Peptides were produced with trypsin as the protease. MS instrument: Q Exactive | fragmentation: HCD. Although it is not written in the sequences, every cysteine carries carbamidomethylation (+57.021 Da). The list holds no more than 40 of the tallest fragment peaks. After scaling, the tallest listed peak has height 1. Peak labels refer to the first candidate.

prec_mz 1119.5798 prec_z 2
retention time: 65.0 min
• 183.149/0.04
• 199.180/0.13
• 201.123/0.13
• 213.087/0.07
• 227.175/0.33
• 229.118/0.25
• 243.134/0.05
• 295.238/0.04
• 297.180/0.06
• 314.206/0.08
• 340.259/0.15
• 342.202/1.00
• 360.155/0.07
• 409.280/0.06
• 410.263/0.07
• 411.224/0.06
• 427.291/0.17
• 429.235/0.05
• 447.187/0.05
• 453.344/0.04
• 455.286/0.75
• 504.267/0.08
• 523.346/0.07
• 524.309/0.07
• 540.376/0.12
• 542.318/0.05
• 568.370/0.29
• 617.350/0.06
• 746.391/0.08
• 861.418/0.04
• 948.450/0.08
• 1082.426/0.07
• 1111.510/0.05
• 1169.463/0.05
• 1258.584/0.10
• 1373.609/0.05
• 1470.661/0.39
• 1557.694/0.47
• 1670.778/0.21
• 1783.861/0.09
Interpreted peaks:
y4 504.267
y5 +L 617.350
y6 +E 746.391
y7 +D 861.418
y8 +S 948.450
y9 +Y 1111.510
y10 +F 1258.584
y11 +D 1373.609
y12 +P 1470.661
y13 +S 1557.694
y14 +I 1670.778
y15 +L 1783.861
b2 +ID 229.118
b3 +I 342.202
b4 +L 455.286
b5 +L 568.370
a2 201.123
a3 314.206
a4 427.291
a5 540.376
int IL-CO 199.180
int PD 213.087
int IL 227.175
int EL 243.134
int ILL 340.259
int PDF 360.155
int SPDF 447.187
int ILLI 453.344
Suggested sequence: IDILLISPDFYSDELDLEK - almost certain
Error: +4.3 ppm
Intensity explained: 89%
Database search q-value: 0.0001
Protein: TadZ-like receiver domain-containing protein (Cthe_1340, A3DF43)
Position in protein: 52-70
Taxon: Acetivibrio thermocellus
Measured neutral mass: 2237.145 Da